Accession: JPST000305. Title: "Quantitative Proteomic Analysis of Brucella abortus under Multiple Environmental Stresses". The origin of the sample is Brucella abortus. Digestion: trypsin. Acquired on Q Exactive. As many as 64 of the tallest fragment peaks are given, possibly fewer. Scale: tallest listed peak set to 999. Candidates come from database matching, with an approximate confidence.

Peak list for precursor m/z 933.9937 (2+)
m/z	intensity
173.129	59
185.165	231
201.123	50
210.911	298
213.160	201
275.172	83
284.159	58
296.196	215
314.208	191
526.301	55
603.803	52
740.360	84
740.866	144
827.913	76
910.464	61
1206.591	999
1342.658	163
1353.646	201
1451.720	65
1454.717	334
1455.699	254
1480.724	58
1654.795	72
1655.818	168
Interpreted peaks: 1206.591 y12; 1454.717 y14; 185.165 a2; 296.196 b3-18; 213.160 b2; 1353.646 y13; 314.208 b3; 1342.658 b13; 740.866 b14^2 13C; 740.360 b14^2; 275.172 y3; 827.913 y16^2; 1654.795 y16; 173.129 internal TV-28; 603.803 y12^2; 201.123 internal TV
Shortlist: {"VITVTFPAEYGAAHLAGK and a sodium ion in place of a proton (+21.982 Da), position not fixed by the fragments": "40%"}